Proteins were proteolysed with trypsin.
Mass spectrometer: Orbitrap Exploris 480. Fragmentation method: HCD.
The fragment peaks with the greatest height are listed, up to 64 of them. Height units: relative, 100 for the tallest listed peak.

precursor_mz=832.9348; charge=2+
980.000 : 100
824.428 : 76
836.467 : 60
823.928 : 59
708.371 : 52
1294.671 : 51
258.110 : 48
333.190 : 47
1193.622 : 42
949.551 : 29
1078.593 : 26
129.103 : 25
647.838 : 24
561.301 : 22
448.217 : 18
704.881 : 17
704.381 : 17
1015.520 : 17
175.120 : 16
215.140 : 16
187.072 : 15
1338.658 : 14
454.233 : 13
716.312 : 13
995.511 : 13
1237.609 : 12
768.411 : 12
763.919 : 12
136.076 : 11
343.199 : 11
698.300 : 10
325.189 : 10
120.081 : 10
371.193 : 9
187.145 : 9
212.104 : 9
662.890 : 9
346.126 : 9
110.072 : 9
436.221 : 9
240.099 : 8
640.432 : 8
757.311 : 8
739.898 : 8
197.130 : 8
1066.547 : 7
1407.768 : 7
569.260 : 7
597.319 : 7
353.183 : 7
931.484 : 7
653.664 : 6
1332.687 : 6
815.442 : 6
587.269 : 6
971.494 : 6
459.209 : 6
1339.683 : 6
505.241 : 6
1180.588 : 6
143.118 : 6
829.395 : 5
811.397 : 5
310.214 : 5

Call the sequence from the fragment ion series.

Precursor at m/z 832.9348 and 2+, hence neutral mass 1663.855 Da.

y series, reading in from the C-terminus, initial value water plus a proton (19.018):
y1 175.120: +156.102 = R
y3 333.190: +158.070 = a gap, perhaps A + S, or G + T
y4 448.217: +115.027 = D
y5 561.301: +113.084 = L/I
y6 708.371: +147.070 = F
y7 836.467: +128.096 = K
y8 949.551: +113.084 = L/I
y9 1078.593: +129.042 = E
y10 1193.622: +115.029 = D
y11 1294.671: +101.049 = T
From the last y ion to the whole peptide (MH+): 370.19 = a gap, left open

b ladder as read from the N-terminus, with a proton (1.007) as the base:
b ion 187.072: +186.065 = a gap, perhaps W, or A + D, or E + G
b ion 258.110: +71.038 = A
b ion 371.193: +113.083 = L/I
b ion 587.269: +216.076 = a gap, perhaps C + L/I, or D + T, or E + S
b ion 716.312: +129.043 = E
b ion 829.395: +113.083 = L/I

Together the steps give <186.065>ALTDELKFLD<158.070>R, with each open stretch written as its mass. Mass does not tell L from I, so L stands for either.

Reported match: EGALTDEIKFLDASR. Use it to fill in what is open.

186.065: EG, 186.064 by calculation
158.070: AS, 158.069 by calculation
Total: 1663.842 Da calculated, 1663.855 Da from the precursor.

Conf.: 0.99
Matched peaks:
* 120.081 = F immonium
* 175.120 = y1
* 187.072 = b2
* 240.099 = b3-H2O
* 258.110 = b3
* 333.190 = y3
* 343.199 = a4
* 346.126 = internal-TDE
* 353.183 = b4-H2O
* 371.193 = b4
* 448.217 = y4
* 454.233 = b5-H2O
* 459.209 = internal-LTDE
* 561.301 = y5
* 569.260 = b6-H2O
* 587.269 = b6
* 597.319 = y10 2+
* 647.838 = y11 2+
* 698.300 = b7-H2O
* 704.381 = y12 2+
* 704.881 = y12 2+ isotope
* 708.371 = y6
* 716.312 = b7
* 739.898 = y13 2+
* 768.411 = y14 2+
* 823.928 = prec-H2O 2+
* 824.428 = prec-H2O 2+ isotope
* 829.395 = b8
* 836.467 = y7
* 949.551 = y8
* 1078.593 = y9
* 1193.622 = y10
* 1294.671 = y11
Probable second peptide in the scan: ITITGNAGSELGEYLK (2+), giving b2 215.140, y9 995.511, y10 1066.547, y11 1180.588, y12 1237.609, y13 1338.658